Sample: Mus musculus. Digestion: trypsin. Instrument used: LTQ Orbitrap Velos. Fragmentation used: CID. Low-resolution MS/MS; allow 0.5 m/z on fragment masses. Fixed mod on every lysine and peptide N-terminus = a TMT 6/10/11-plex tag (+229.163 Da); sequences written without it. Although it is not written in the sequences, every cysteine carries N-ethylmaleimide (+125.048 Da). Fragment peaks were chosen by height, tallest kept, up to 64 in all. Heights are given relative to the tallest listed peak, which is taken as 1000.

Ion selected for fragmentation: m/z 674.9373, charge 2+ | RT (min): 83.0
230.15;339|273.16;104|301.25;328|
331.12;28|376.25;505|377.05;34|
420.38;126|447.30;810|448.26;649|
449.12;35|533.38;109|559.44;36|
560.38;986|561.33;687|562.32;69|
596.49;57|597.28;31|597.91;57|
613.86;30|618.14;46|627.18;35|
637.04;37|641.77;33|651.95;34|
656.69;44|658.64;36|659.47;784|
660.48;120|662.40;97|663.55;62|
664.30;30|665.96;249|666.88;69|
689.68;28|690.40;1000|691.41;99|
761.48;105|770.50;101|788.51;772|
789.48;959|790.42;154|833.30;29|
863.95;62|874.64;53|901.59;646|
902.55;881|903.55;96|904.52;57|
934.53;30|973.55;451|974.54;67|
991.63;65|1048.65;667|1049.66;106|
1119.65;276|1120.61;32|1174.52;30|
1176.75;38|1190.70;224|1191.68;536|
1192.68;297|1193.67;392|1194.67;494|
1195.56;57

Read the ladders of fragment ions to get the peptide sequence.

The precursor appears at m/z 674.9373 with charge 2+; its neutral mass is 1347.860 Da.

Start at 19.018 (water plus a proton) and follow the y series from the C-terminus:
y1 376.25: +357.23 = K(+229.16)
y2 447.30: +71.05 = A
y3 560.38: +113.08 = L/I
y4 659.47: +99.09 = V
y5 788.51: +129.04 = E
y6 901.59: +113.08 = L/I
y7 1048.65: +147.06 = F
Last y -> MH+ (whole peptide): 300.22 = A with the terminal +229.16

Start at 1.007 (a proton) and follow the b series from the N-terminus:
b1 301.25: +300.24 = A with the terminal +229.16
b 690.40: +389.15 = a stretch of undetermined residues
b 789.48: +99.08 = V
b 902.55: +113.07 = L/I
b 973.55: +71.00 = A
Gap from the last b ion to MH+ - H2O: 357.31 = K(+229.16)

We match the spectrum to AFLEVLAK, calculated mass 1347.853 Da. Note that the steps do not separate L from I.

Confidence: firm, 99%
Ion assignments: 273.16 [a1], 301.25 [b1], 376.25 [y1], 377.05 [y1 13C], 420.38 [a2], 447.30 [y2], 533.38 [a3], 560.38 [y3], 659.47 [y4], 660.48 [y4 13C], 662.40 [a4], 665.96 [prec-H2O++], 690.40 [b4], 691.41 [b4 13C], 761.48 [a5], 770.50 [y5-H2O], 788.51 [y5], 789.48 [b5], 790.42 [b5 13C], 874.64 [a6], 901.59 [y6], 902.55 [b6], 903.55 [b6 13C], 973.55 [b7], 974.54 [b7 13C], 1048.65 [y7], 1049.66 [y7 13C]